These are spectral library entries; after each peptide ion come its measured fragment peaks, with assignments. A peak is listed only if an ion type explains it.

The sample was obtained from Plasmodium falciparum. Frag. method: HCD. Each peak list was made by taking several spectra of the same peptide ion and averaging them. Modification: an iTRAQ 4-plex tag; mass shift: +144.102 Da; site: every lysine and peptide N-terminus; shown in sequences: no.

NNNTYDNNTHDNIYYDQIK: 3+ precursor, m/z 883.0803
101.071	11	immonium Q
110.072	50	immonium H
136.076	60	immonium Y
145.109	27	whole tag
198.088	6	internal NT-18
200.140	11	internal NI-28
202.083	11	internal DN-28
216.099	12	internal NT
228.135	14	internal NI
229.094	24	internal NN
230.078	20	internal DN
239.115	4	internal TH
244.094	17	internal DQ
253.094	10	internal HD
259.154	13	b1
291.216	100	y1
343.163	5	internal DNI
367.139	5	internal HDN
404.301	23	y2
487.240	8	b3
514.351	6	y3-18
515.333	16	y3-17
532.361	12	y3
588.288	6	b4
647.388	9	y4
724.305	9	b11^2+
781.326	9	b12^2+
810.452	12	y5
973.518	15	y6
1200.648	4	y8
Confidence: confident

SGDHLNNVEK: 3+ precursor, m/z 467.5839
110.071	16	immonium H
145.107	18	whole tag
271.129	10	b4^2+
291.215	68	y1
384.692	15	b6^2+
402.247	65	y2-18
404.190	100	b3
420.258	39	y2
433.200	8	b7-17^2+
441.712	8	b7^2+
461.908	6	precursor-17^3+
462.244	7	precursor-17^3+ isotope
462.576	7	precursor-17^3+ 2nd isotope
513.253	23	a4
519.328	26	y3
523.238	11	b4-18
541.249	91	b4
616.343	8	y4-17
633.368	20	y4
654.336	6	b5
730.386	10	y5-17
747.412	14	y5
Confidence: confident

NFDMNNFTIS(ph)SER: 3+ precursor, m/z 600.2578
102.055	7	immonium E
104.053	15	immonium M
145.109	9	whole tag
158.093	3	y1-17
175.120	21	y1
187.145	9	internal TI-28
215.140	3	internal TI
229.094	6	internal NN
231.158	3	a1
259.154	20	b1
304.163	4	y2
391.195	13	y3
406.222	12	b2
521.250	100	b3
558.194	10	y4
573.302	77	y5-98
624.298	4	a4
652.291	25	b4
674.350	94	y6-98
772.327	7	y6
821.419	15	y7-98
852.382	4	a6
863.351	11	b6-17
880.378	30	b6
935.461	4	y8-98
Confidence: fairly confident

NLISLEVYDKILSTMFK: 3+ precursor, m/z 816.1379
136.076	100	immonium Y
145.108	29	whole tag
259.154	31	b1
291.216	71	y1
372.238	45	b2
438.285	23	y2
485.322	37	b3
628.391	77	y8^2+
757.407	21	y5
870.489	32	y6
981.550	52	y14^2+
1038.089	23	y15^2+
Confidence: confident

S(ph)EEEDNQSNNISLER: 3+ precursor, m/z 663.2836
101.071	11	immonium Q
102.055	18	immonium E
145.109	18	whole tag
158.093	7	y1-17
173.129	13	internal IS-28
175.120	49	y1
184.072	13	internal SN-18
200.140	11	internal NI-28
201.124	14	internal IS
202.083	12	internal SN
215.139	7	internal LE-28
216.099	10	internal QS
228.135	8	internal NI
229.094	16	internal NN
230.078	22	internal DN
243.135	10	internal LE
287.137	8	y2-17
304.163	15	y2
312.110	9	b1
343.176	20	b2-98
400.220	7	y3-17
417.247	19	y3
472.217	16	b3-98
504.280	100	y4
542.197	7	a3
570.196	33	b3
601.261	16	b4-98
617.364	34	y5
699.237	24	b4
714.382	8	y6-17
716.290	21	b5-98
731.408	26	y6
796.256	8	b5-18
814.265	27	b5
828.423	12	y7-17
830.333	11	b6-98
845.450	33	y7
915.458	11	y8-17
928.309	13	b6
932.483	41	y8
Confidence: confident